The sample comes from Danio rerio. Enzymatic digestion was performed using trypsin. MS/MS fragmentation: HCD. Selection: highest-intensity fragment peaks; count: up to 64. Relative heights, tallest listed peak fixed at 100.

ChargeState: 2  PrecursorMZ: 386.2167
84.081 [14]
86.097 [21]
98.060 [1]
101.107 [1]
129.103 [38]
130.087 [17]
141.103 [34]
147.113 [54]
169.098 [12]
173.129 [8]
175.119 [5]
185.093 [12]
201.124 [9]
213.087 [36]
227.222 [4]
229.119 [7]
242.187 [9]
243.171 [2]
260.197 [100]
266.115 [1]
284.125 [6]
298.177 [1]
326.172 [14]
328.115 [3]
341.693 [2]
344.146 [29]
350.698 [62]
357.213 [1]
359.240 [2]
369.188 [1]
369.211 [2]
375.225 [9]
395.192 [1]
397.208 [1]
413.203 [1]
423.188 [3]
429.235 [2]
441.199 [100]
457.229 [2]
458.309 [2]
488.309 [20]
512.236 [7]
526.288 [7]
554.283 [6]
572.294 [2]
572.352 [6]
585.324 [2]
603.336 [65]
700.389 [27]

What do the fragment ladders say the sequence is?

The precursor at m/z 386.2167, charge 2+, has a neutral mass of 770.419 Da.

For the y series, read from the C-terminus and start from water plus a proton (19.018):
y1 147.113: +128.095 = K
y2 260.197: +113.084 = L/I
y3 375.225: +115.028 = D
y4 488.309: +113.084 = L/I
y5 603.336: +115.027 = D
y6 700.389: +97.053 = P
Step from the final y ion to the whole peptide (MH+): 71.04 = A

Stepping through the b ions from the N-terminus, beginning from a proton (1.007):
b2 169.098: +168.091 = a gap consistent with A + P
b3 284.125: +115.027 = D
b4 397.208: +113.083 = L/I
b5 512.236: +115.028 = D
What is left from the last b ion to MH+ less water: 241.18 = a gap consistent with K + L/I

Peptide: APDLDIK | calculated mass: 770.417 Da. Caveat: nothing in these steps tells L from I.

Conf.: 99%
Annotation: imm. K-NH3 = 84.081, imm. L/I = 86.097, imm. K = 101.107, y1-H2O+ = 129.103, y1-NH3+ = 130.087, a2+ = 141.103, y1+ = 147.113, b2+ = 169.098, int PD-CO = 185.093, int DL-CO = 201.124, int PD = 213.087, int DL = 229.119, y2-H2O+ = 242.187, y2-NH3+ = 243.171, y2+ = 260.197, b3-H2O+ = 266.115, b3+ = 284.125, int PDL = 326.172, y6-H2O++ = 341.693, int DLD = 344.146, y6++ = 350.698, y3-H2O+ = 357.213, a4+ = 369.211, y3+ = 375.225, b4+ = 397.208, int PDLD = 441.199, int DLDI = 457.229, y4+ = 488.309, b5+ = 512.236, int PDLDI = 554.283, y5-H2O+ = 585.324, y5+ = 603.336, y6+ = 700.389